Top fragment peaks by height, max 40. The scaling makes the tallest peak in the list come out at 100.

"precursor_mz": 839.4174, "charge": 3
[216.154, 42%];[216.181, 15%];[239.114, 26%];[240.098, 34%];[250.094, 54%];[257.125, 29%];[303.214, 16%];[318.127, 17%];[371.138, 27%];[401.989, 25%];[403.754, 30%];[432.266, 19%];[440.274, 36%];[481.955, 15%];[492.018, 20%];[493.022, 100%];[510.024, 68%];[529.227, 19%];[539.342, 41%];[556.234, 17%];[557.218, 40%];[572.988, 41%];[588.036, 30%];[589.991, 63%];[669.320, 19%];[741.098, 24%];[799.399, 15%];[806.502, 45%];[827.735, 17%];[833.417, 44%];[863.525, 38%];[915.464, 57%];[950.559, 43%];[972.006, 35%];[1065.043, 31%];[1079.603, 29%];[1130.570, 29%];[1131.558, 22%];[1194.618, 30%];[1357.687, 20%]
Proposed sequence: QQMWISKQEYDESGPGIVHRK (99%)
Mass error: +1.0 ppm
Precursor neutral mass: 2515.230 Da
Annotation: y2 +RK 303.214 | y3 +H 440.274 | y4 +V 539.342 | y7 +PGI 806.502 | y7++ 403.754 | y8 +G 863.525 | y8++ 432.266 | y9 +S 950.559 | y10 +E 1079.603 | y11 +D 1194.618 | y12 +Y 1357.687 | y16++ 915.464 | y17++ +I 972.006 | y18++ +W 1065.043 | y19++ +M 1130.570 | b2 +QQ 257.125 | b2-H2O 239.114 | b2-NH3 240.098 | b3-NH3 371.138 | b4-H2O 556.234 | b4-NH3 557.218 | b5-H2O 669.320 | precursor-H2O+++ 833.417 | int MW 318.127

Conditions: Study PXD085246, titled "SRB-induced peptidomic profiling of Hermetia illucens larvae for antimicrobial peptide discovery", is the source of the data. The sample analysed here came from Hermetia illucens. Recorded for this sample: material: whole larvae; time: fifth-instar larvae, 24 h after challenge; treatment: untreated control; extract: 8 M urea lysate, ultrafiltration filtrate (peptides). No protease was used to prepare these peptides. Acquisition: HCD on Q Exactive HF-X.